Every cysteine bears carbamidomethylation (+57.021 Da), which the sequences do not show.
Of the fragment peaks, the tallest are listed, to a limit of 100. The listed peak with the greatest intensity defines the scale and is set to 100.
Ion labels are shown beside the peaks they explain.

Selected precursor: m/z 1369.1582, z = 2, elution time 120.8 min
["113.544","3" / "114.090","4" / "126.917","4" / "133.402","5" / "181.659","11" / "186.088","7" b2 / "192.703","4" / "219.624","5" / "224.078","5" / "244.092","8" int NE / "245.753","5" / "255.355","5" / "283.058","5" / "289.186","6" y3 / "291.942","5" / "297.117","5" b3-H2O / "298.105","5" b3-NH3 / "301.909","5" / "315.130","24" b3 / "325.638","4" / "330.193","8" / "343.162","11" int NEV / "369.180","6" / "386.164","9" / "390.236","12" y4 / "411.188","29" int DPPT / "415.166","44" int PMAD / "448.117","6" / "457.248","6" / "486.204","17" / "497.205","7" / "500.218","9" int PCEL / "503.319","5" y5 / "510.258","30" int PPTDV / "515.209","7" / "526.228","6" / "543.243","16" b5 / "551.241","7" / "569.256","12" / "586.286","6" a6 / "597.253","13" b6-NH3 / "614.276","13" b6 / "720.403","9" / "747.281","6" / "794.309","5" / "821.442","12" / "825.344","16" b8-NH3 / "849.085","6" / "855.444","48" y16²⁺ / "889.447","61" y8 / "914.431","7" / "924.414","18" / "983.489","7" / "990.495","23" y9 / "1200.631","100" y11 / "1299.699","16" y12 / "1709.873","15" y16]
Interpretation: ANEVEAPMADPPTDVPITPCELTAAK
Confidence: 90%
Modified residues: only the fixed ones
Formula: C117H189N29O42S2
Monoisotopic mass: 2736.2986 Da
Error: +1.2 ppm
Intensity explained: 70%
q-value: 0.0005
Source protein: ESX-1 secretion-associated protein EspB (espB, P9WJD9)
Position in protein: 18-43
Organism: Mycobacterium tuberculosis
Precursor neutral mass: 2736.302 Da
Stretches of unproven order: A1-N2, V4-E5, P7-D10, P11-D14, P16-I17, P19-E21, A24-K26

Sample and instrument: Taxonomy: Mycobacterium tuberculosis H37Rv. Proteolytic enzyme: trypsin. The spectra were recorded on Orbitrap Eclipse.